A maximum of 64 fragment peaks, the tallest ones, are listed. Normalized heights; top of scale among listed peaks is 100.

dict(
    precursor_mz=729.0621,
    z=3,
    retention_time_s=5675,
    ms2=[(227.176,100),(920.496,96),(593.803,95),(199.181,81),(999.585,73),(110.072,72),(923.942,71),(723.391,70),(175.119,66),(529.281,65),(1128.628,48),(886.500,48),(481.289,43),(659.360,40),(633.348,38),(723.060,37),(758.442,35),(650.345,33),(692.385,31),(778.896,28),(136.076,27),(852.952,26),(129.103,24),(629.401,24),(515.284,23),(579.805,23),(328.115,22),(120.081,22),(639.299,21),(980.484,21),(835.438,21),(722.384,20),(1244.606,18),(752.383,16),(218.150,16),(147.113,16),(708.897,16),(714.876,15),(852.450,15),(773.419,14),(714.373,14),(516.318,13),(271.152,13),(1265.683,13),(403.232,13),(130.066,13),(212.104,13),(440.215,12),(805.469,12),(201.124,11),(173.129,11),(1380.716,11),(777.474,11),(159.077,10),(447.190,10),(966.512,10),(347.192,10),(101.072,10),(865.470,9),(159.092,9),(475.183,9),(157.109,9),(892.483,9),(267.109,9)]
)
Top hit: RNPLPNIDHELQELLIDR, very strong
Modified residues: none; Molecular formula: C95H157N29O30; Theoretical neutral mass: 2184.1651 Da; Mass error: -0.3 ppm; Share of listed intensity explained: 61%; Organism: Homo sapiens
Assigned peaks:
175.119  y1
403.232  y3
516.318  y4
629.401  y5
758.442  y6
886.500  y7
999.585  y8
1128.628  y9
1265.683  y10
633.348  y10 2+
1380.716  y11
852.952  y14 2+
271.152  b2
481.289  b4
692.385  b6
805.469  b7
920.496  b8
529.281  b9 2+
593.803  b10 2+
650.345  b11 2+
714.373  b12 2+
778.896  b13 2+
835.438  b14 2+
157.109  y1-H2O
777.474  a7
723.060  precursor-H2O 3+
723.391  precursor-NH3 3+
212.104  internal-NP
267.109  internal-HE
440.215  internal-PNID
101.072  immonium Q
110.072  immonium H
714.876  b12 2+ isotope
Another precursor seems to contribute: LLIPDDFKDYTLLYEEAK, charge 3, m/z 729.38; its peaks: y1 147.113, y2 218.150, b2 227.176, y3 347.192, y5 639.299, y6 752.383, y7 865.470, y8 966.512, y10 1244.606

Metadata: The analysed material came from Homo sapiens. Experimental condition: material: kidney tissue; method: LC-MS/MS, Q Exactive HF. The technique used to fragment the peptides was HCD.